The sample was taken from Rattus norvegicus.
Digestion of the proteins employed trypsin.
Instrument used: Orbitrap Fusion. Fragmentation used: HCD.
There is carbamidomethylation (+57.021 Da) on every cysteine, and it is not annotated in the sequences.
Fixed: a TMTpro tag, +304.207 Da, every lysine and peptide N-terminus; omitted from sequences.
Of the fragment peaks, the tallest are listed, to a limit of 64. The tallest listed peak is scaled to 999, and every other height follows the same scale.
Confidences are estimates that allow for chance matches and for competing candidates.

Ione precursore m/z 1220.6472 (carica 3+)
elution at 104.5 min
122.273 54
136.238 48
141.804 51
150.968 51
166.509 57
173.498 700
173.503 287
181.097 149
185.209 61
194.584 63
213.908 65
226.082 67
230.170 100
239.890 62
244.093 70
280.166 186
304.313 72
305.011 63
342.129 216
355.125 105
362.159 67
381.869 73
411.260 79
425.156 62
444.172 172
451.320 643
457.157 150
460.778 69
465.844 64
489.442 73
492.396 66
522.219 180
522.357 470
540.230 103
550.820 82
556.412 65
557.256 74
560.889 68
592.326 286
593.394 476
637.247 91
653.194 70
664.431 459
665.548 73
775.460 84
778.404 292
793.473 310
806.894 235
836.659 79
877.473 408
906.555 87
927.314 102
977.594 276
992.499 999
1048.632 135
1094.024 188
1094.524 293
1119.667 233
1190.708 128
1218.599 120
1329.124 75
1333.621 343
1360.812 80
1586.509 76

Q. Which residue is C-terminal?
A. Lysine (K)

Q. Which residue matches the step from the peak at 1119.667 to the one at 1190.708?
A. gap=71.041; residue=alanine (A); residue mass=71.037

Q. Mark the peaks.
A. 226.082 internal-EN-H2O | 244.093 internal-EN | 342.129 internal-DPE | 411.260 internal-PTVI | 444.172 internal-AENE | 451.320 y1 | 457.157 internal-DPED | 522.357 y2 | 540.230 internal-PEDPT | 592.326 b3 | 593.394 y3 | 664.431 y4 | 775.460 y5-H2O | 778.404 b4 | 793.473 y5 | 877.473 b5 | 906.555 y6 | 977.594 y7 | 992.499 b6 | 1048.632 y8 | 1119.667 y9 | 1190.708 y10 | 1218.599 b8 | 1333.621 b9 | 1360.812 y12

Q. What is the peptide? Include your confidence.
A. GTEWVDPEDPTVIAENELLGAAAAIEAAAK
Certainty: very high
Alternative assignments: none close

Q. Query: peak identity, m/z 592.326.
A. m/z 592.326 is assigned as b3, that is, the first 3 residues (GTE), charge 1+.

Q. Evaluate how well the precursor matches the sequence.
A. That is an error of -0.8 ppm, since the calculated m/z is 1220.6482.

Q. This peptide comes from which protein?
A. Talin 1 (Tln1, G3V852), residues 2341 to 2370; it is shared, with other genes numbering 1.